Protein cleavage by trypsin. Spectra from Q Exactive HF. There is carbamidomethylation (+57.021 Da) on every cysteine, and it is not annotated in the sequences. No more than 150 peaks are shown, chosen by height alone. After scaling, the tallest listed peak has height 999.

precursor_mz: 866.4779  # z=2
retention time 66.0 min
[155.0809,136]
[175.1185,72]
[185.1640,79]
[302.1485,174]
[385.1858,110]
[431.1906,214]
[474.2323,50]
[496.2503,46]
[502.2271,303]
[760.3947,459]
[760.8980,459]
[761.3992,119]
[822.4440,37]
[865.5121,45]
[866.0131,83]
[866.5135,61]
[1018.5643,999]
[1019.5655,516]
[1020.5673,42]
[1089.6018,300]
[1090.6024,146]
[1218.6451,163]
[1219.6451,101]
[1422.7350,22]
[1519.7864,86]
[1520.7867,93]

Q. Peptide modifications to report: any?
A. No modifications to list.

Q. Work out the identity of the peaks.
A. 175.1185 y1+, 496.2503 y4+, 822.4440 y7+, 1018.5643 y9+, 1089.6018 y10+, 1218.6451 y11+, 1422.7350 y13+, 1519.7864 y14+, 760.3947 y14++, 185.1640 a2+, 155.0809 int PG, 302.1485 int PGF, 431.1906 int PGFE, 502.2271 int PGFEA, 760.8980 y14++ M+1, 761.3992 y14++ M+2, 1019.5655 y9+ M+1, 1020.5673 y9+ M+2, 1090.6024 y10+ M+1, 1219.6451 y11+ M+1, 1520.7867 y14+ M+1

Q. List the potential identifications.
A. LVPGFEAPVNLVYSAR [confident]

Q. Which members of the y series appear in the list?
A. y1, y4, y7, y9, y10, y11, y13 and y14.

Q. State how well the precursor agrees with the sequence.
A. The expected m/z is 866.4751, making the error +3.3 ppm.

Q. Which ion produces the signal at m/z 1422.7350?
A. Peak m/z 1422.7350 -> y13+: the last 13 residues (GFEAPVNLVYSAR), charge 1+.